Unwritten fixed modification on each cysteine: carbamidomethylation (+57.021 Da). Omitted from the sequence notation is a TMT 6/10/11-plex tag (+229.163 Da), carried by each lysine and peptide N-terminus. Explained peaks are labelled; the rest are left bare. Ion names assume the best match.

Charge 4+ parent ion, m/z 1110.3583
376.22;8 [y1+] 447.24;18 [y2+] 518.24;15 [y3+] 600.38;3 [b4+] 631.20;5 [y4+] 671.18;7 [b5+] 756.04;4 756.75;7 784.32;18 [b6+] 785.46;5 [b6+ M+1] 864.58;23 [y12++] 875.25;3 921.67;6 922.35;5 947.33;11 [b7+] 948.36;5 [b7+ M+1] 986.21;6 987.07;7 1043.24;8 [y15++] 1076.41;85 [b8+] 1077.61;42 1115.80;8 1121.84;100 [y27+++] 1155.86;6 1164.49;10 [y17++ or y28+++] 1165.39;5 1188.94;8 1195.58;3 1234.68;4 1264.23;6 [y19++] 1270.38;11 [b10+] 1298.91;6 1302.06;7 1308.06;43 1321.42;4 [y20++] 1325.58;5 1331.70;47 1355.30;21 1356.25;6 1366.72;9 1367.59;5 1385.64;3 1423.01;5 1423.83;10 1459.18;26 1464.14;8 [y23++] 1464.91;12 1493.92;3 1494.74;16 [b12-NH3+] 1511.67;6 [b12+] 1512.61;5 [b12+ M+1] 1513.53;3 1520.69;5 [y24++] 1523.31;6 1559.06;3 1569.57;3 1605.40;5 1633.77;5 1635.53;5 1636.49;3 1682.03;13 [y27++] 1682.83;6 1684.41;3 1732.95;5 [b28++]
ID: AEVAAIYEPPQIGTQNSLELLEDPKAEVVDEIAAK
Confidence: 99%
Calculated monoisotopic mass: 4437.4139 Da
Precursor mass error: -2.2 ppm
Explained intensity: 52%
Cleavages seen: 17 of 34
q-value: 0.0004
Protein: Nuclear protein localization protein 4 homolog (Nploc4, P60670)
Protein positions: 268-302
Taxon: Mus musculus
Precursor neutral mass: 4437.404 Da
Order not shown by the fragments: A1-A4, G13-Q15, S17-L20, L21-D23, P24-V28, V29-E31

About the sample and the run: Sample origin: Mus musculus. Enzymatic digestion was performed using trypsin. Peptide fragmentation: CID. Fragment tolerance: 0.5 m/z.